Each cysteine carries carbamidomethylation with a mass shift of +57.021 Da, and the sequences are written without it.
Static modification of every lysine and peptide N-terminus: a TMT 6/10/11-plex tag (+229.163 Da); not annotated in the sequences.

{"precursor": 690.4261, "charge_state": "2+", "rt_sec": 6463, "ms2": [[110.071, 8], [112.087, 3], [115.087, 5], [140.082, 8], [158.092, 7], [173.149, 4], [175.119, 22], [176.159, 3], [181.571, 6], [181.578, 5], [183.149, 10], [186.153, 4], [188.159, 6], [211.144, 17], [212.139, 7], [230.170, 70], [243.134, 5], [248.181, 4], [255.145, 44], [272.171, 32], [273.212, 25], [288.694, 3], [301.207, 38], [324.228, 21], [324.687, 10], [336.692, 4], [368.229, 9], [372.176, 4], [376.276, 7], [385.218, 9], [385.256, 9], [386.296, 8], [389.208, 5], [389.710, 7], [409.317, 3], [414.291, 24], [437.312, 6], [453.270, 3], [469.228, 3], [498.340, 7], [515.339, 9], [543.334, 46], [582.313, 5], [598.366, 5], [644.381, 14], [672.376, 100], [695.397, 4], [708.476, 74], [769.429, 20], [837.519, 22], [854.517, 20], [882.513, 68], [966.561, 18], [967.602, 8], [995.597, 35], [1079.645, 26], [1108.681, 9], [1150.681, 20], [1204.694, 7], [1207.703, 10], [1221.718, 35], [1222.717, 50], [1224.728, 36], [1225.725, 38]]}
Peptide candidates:
1. ALEEPLLLPR (confidence 0.99)
Modified residues: only the fixed ones | Elemental formula: C61[13C]4H111N14[15N]O17 | Calculated mass: 1378.8387 Da | Intensity explained: 73% | Bond coverage: 9 of 9 | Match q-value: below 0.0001 | Taxon: Mus musculus | Order not fixed by the main ion series: none
Peaks accounted for: 112.087 = imm R-NH3, 158.092 = y_1-NH3+, 175.119 = y_1+, 183.149 = internal PL-CO, 211.144 = internal PL, 230.170 = whole tag, 243.134 = internal LE, 255.145 = y_2-NH3+, 272.171 = y_2+, 273.212 = a_1+, 301.207 = b_1+, 324.228 = internal PLL, 368.229 = y_3-NH3+, 372.176 = internal LEE, 385.256 = y_3+, 386.296 = a_2+, 414.291 = b_2+, 437.312 = internal PLLL, 453.270 = internal EPLL, 469.228 = internal LEEP, 498.340 = y_4+, 515.339 = a_3+, 543.334 = b_3+, 644.381 = a_4+, 672.376 = b_4+, 708.476 = y_6+, 769.429 = b_5+, 837.519 = y_7+, 854.517 = a_6+, 882.513 = b_6+, 966.561 = y_8+, 967.602 = a_7+, 995.597 = b_7+, 1079.645 = y_9+, 1108.681 = b_8+

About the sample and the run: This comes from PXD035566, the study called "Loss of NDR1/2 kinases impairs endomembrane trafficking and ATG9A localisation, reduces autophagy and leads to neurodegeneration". The sample analysed here came from Mus musculus. Conditions of this sample: strain: C57BL/6J background; material: hippocampus; time: postnatal day 20; extract: total proteome (phospho-enrichment flow-through), high-pH reversed-phase fraction; tmt mix: 5 control and 5 Ndr1/2 double knockout hippocampi; fraction: high-pH fraction 4. Protease used: trypsin. Fragmentation was carried out by HCD, with Orbitrap Eclipse as the instrument.